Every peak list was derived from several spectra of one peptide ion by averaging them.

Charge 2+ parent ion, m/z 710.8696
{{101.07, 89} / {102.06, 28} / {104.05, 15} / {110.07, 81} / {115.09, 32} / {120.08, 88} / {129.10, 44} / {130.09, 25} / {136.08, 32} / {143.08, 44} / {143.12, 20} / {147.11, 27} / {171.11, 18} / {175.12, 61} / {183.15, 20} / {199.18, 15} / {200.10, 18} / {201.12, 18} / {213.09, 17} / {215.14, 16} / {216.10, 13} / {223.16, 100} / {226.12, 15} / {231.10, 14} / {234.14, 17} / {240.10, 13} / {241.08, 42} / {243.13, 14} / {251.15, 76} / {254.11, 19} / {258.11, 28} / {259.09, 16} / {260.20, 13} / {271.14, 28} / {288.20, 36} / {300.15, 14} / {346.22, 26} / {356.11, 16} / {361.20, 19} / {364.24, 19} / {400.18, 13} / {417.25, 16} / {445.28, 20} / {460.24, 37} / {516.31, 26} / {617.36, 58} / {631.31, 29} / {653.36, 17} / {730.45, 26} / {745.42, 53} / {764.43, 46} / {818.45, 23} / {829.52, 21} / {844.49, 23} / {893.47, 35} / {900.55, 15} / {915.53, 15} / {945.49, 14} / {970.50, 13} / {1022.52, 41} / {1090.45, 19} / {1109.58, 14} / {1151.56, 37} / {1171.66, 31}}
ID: EEDFAVLATNALK
Chance of being right: 99%
Chemical formula: C63H101N15O22 | Matched intensity: 24%
Annotation: 102.06 (a1), 120.08 (F immonium), 129.10 (y1-18), 130.09 (y1-17), 147.11 (y1), 231.10 (a2), 241.08 (b2-18), 259.09 (b2), 260.20 (y2), 356.11 (b3-18), 445.28 (y4), 617.36 (y6), 730.45 (y7), 829.52 (y8), 900.55 (y9)

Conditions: The sample analysed here came from Escherichia coli. Fragmentation was carried out by HCD.